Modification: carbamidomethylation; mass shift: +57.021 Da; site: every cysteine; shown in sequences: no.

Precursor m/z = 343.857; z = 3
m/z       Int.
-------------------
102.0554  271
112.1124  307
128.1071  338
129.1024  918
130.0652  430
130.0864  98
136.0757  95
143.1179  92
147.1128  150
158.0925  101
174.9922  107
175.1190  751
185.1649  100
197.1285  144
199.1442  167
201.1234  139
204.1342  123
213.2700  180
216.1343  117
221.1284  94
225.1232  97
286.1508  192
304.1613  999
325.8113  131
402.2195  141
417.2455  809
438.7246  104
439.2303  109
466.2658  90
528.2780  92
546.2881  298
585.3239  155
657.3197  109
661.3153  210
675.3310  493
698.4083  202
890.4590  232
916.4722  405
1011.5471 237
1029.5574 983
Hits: {"QLLEELER": "99%"}
Modifications: none; Chemical formula: C44H76N12O16; Calculated mass: 1028.5502 Da; Matched intensity: 49%; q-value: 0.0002; Protein: Arginine and glutamate-rich protein 1 (ARGLU1, Q9NWB6); Position in protein: 171-178; Protein's organism: Homo sapiens; Residues the ladder does not order: Q1-L3
Peaks accounted for: y1 175.1190, y2 304.1613, y3 417.2455, y4 546.2881, y5 675.3310, y1-17 158.0925, y2-18 286.1508, y4-18 528.2780, y5-18 657.3197, b2-17 225.1232, b4-18 466.2658, parent 1029.5574, imm(E) 102.0554

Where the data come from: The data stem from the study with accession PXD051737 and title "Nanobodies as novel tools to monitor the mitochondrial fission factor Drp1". The sample is from Homo sapiens. Sample details: strain: HEK293; material: cell lysate pull-down (bound fraction); extract: nanotrap immunoprecipitation. Digestion enzyme: trypsin. Which instrument? Q Exactive HF. Fragment peaks have been charge-reduced to 1+ wherever their charge could be determined.